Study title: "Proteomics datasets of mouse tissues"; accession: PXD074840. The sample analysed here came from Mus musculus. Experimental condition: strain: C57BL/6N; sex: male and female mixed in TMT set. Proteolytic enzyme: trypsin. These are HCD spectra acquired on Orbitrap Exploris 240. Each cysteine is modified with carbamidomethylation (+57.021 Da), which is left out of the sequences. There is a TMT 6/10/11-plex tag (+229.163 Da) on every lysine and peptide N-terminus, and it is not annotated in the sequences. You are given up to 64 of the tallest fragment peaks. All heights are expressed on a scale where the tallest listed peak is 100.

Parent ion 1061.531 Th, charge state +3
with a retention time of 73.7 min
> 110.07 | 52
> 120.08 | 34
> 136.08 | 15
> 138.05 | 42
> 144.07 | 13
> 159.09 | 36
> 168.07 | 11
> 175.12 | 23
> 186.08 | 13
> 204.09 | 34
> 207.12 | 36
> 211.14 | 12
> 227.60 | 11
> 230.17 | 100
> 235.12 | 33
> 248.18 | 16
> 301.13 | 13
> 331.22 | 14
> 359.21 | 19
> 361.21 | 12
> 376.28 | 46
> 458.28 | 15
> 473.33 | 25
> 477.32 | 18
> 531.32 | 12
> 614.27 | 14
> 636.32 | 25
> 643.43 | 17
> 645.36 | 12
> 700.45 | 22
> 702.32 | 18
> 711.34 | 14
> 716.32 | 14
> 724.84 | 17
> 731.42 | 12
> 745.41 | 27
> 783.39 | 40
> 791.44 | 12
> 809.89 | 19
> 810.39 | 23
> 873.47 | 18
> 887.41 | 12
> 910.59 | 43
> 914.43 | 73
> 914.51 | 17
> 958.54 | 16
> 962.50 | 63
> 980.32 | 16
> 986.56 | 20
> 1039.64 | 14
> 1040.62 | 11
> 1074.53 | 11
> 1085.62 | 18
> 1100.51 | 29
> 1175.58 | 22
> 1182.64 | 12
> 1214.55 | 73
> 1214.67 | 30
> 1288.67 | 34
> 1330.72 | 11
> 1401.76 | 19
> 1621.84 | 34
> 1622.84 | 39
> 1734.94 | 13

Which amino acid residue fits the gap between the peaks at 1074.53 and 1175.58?
A difference of 101.05 is observed; it matches threonine (T), residue mass 101.05.

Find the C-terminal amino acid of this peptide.
Arginine [R].

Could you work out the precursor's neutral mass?
3181.571 Da. Working: subtract the proton mass 1.00728 from the m/z, then multiply by 3.

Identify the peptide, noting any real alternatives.
  NYEFMWNPHLGYILTCPSNLGTGLR, 0.99

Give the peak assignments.
110.07,imm(H)
120.08,imm(F)
136.08,imm(Y)
159.09,imm(W)
175.12,y1
230.17,tag ion
636.32,b3
716.32,b9-NH3++
724.84,b9++
783.39,b4
809.89,b11++
810.39,b11++ isotope
914.43,b5
914.51,y9
1074.53,y10
1100.51,b6
1175.58,y11
1214.55,b7
1288.67,y12
1401.76,y13
1621.84,y15
1622.84,y15 isotope
1734.94,y16

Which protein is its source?
Creatine kinase B-type (Ckb, Q04447), residues 268 to 292.

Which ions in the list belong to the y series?
y1, y9, y10, y11, y12, y13, y15 and y16.